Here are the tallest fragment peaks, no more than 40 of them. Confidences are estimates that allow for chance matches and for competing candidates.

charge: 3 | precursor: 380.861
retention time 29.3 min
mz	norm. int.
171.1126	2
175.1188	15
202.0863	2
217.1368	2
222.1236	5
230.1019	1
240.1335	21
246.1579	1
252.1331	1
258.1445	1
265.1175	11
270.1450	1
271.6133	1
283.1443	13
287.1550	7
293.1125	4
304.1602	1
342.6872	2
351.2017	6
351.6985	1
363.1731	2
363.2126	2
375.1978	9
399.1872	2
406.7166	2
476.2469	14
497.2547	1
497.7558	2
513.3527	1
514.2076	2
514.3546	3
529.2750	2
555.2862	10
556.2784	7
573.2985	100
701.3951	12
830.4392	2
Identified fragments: {"y1": 175.12, "y2": 304.16, "y3": 375.20, "y4": 476.25, "y5": 573.30, "y5^2": 287.16, "y6": 701.40, "y6^2": 351.20, "y7": 830.44, "y8^2": 497.25, "y5-18": 555.29, "y5-17": 556.28, "y6-17^2": 342.69, "y7-18^2": 406.72, "a2": 283.14, "internal EK-18": 240.13, "internal PTA-18": 252.13, "internal EK": 258.14, "internal YE-28": 265.12, "internal PTA": 270.15, "internal YE": 293.11, "internal PTAE": 399.19, "y8^2 iso1": 497.76}
Candidate sequences: {"FYEKPTAER": 0.99}
Modifications: none; Elemental formula: C52H77N13O16; Theoretical neutral mass: 1139.5611 Da; Matched intensity: 90%; Bond coverage: 8 of 8; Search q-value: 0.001; Protein: Small ribosomal subunit protein bS21 (rpsU, Q9I5V8); Order taken from the database: none

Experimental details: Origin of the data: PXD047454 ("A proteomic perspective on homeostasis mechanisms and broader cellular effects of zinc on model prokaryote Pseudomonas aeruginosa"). Organism: Pseudomonas aeruginosa PAO1. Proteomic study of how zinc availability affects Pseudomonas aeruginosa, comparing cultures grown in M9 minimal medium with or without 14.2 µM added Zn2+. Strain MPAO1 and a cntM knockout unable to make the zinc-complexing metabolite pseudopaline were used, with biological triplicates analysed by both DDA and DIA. Proteins were cut into peptides with trypsin. For these measurements the instrument was Q Exactive.